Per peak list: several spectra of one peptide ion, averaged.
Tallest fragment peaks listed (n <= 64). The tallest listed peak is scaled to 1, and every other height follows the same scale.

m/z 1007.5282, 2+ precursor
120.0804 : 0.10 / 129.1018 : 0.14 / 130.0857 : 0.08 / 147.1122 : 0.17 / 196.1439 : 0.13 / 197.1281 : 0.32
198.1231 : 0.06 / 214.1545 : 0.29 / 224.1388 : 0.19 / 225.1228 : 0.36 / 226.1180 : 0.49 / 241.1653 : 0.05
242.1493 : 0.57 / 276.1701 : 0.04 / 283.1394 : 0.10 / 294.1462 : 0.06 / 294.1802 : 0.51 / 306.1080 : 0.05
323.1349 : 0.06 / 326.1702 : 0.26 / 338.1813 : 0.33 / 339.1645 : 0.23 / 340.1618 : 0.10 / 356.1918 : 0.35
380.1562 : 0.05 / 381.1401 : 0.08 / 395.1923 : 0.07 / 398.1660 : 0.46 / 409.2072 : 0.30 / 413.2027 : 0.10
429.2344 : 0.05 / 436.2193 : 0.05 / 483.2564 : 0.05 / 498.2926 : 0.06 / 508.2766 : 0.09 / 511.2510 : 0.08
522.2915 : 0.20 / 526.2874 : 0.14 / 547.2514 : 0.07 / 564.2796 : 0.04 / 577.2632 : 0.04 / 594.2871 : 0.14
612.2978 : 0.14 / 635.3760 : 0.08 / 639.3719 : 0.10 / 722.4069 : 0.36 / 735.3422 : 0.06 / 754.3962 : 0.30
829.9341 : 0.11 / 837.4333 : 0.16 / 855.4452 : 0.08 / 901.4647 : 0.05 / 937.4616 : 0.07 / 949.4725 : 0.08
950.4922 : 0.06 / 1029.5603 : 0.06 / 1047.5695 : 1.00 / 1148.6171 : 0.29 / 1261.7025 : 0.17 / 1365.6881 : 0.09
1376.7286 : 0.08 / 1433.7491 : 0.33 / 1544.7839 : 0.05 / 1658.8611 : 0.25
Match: QLNPQGDLTPLDSLIDFK [99%]
Chemical formula: C90H144N22O30 | Cleavages seen: 14 of 17 | Stretches of unproven order: Q1-L2, P4-Q5, P10-L11
Assignments: [(1047.5695, "y9+"), (242.1493, "b2+"), (294.1802, "y2+"), (226.1180, "PQ internal"), (398.1660, "PQGD internal"), (722.4069, "y6+"), (225.1228, "b2-NH3+"), (356.1918, "b3+"), (338.1813, "b3-H2O+"), (1433.7491, "y13+"), (409.2072, "y3+"), (214.1545, "a2+"), (1148.6171, "y10+"), (326.1702, "PLD internal"), (1658.8611, "y15+"), (339.1645, "b3-NH3+"), (522.2915, "y4+"), (224.1388, "b2-H2O+"), (1261.7025, "y11+"), (147.1122, "y1+"), (837.4333, "y7+"), (129.1018, "y1-H2O+"), (612.2978, "PQGDLT internal"), (526.2874, "PLDSL internal"), (829.9341, "y15++"), (283.1394, "PQG internal"), (413.2027, "PLDS internal"), (639.3719, "PLDSLI internal"), (340.1618, "NPQ internal"), (120.0804, "Imm-F"), (511.2510, "PQGDL internal"), (635.3760, "y5+"), (1376.7286, "y12+"), (949.4725, "b9-H2O+"), (130.0857, "y1-NH3+"), (1029.5603, "y9-H2O+"), (735.3422, "b7-H2O+"), (198.1231, "PQ-CO internal"), (1544.7839, "y14-NH3+"), (436.2193, "b4-NH3+"), (429.2344, "LDSL internal"), (276.1701, "y2-H2O+"), (564.2796, "b5-NH3+")]

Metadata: Origin (species): Homo sapiens. The fragments were produced by HCD.